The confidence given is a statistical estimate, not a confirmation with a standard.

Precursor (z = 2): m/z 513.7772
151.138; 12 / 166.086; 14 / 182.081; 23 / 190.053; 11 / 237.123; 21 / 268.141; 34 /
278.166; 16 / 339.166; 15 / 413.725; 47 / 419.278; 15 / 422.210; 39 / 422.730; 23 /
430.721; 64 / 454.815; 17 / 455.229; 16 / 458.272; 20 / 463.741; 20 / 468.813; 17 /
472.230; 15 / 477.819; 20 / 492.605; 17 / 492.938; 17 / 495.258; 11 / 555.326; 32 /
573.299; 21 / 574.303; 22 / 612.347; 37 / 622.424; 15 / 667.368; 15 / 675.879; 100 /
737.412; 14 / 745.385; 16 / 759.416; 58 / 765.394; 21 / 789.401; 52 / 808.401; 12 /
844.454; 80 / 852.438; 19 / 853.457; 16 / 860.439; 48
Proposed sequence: (pyro)-QRFGPPVSR [99%]
Formula: C46H71N15O12; Calculated mass: 1025.5407 Da; Backbone bonds with an ion: 5 of 8; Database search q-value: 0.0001; Protein match: EKC/KEOPS complex subunit LAGE3 (LAGE3, Q14657); Precursor neutral mass: 1025.540 Da
Assigned peaks: b2 (268.141), y5²⁺ (278.166), y4 (458.272), b4 (472.230), y5 (555.326), y6 (612.347), y7 (759.416), b8 (852.438)

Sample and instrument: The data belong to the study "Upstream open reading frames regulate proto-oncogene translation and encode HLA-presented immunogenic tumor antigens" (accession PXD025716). The sample under study is from Homo sapiens. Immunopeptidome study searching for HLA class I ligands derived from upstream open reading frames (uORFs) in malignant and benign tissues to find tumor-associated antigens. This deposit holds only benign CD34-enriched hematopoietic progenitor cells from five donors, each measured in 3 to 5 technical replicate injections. Sample conditions: material: CD34-enriched hematopoietic progenitor cells from mobilized blood; clinical group: benign (no hematological malignancy); extract: HLA class I peptides (W6/32 immunoaffinity); method: nano-LC-MS/MS, Orbitrap Fusion Lumos, CID, positive. The peptides were not produced by a protease digestion step. MS2 fragmentation method: CID.